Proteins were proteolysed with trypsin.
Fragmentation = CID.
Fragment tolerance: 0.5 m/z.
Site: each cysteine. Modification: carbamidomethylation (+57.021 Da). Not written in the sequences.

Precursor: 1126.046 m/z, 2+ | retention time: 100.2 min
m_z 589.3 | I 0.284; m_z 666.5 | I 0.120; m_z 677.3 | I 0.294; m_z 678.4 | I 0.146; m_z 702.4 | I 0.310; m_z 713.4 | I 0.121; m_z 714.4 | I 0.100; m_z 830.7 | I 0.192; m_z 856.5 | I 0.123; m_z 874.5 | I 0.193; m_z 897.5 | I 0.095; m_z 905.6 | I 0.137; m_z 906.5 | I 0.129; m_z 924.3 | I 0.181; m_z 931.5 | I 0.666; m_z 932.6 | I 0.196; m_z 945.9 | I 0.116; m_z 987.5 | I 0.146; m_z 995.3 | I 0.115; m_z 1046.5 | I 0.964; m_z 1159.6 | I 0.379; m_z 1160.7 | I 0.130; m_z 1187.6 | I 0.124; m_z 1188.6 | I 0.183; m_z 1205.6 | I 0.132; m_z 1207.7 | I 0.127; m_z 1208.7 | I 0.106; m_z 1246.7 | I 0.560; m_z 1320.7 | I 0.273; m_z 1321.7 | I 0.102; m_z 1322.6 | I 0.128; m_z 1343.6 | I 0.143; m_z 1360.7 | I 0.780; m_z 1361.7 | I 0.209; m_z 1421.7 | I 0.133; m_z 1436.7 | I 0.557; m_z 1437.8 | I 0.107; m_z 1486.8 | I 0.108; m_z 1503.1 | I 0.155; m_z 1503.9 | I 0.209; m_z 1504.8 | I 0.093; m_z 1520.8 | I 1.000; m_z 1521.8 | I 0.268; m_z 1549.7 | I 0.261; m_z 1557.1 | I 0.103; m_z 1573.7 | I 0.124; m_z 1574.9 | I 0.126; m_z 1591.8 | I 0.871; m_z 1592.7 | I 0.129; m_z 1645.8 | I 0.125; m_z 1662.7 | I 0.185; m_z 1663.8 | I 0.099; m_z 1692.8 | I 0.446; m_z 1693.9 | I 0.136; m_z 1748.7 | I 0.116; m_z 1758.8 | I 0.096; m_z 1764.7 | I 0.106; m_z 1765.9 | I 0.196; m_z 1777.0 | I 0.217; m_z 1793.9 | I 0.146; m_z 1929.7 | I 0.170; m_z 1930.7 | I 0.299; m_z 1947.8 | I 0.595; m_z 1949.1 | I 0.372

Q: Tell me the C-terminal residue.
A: Lysine, symbol K.

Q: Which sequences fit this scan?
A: TLENTTACNSLDTQLNAVSAK [99%]

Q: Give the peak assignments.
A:
ion	m/z
y6	589.3
y7	702.4
y9	931.5
y10	1046.5
y11	1159.6
y12	1246.7
y13	1360.7
y14	1520.8
y15	1591.8
y16	1692.8
y17	1793.9
y17 2+	897.5
b11	1205.6
b12	1320.7
b13	1421.7
b14	1549.7
b15	1662.7
b7-H2O	713.4
b8-NH3	874.5
b9-H2O	987.5
b11-H2O	1187.6
b11-NH3	1188.6
b15-NH3	1645.8
b16-H2O	1758.8
y9 M+1	932.6
y11 M+1	1160.7
b12 M+1	1321.7
y13 M+1	1361.7
y14 M+1	1521.8
y15 M+1	1592.7
b15 M+1	1663.8
y16 M+1	1693.9

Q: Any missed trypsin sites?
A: No, none.

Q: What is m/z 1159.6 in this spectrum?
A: The peak at m/z 1159.6 is assigned to y11, which represents the last 11 residues (LDTQLNAVSAK), charge 1+.

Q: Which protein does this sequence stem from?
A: Uncharacterized protein (Bd0149, Q6MRD8, Bdellovibrio bacteriovorus), residues 200 to 220.

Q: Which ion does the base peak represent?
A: m/z 1520.8 is y14: the last 14 residues (CNSLDTQLNAVSAK), charge 1+.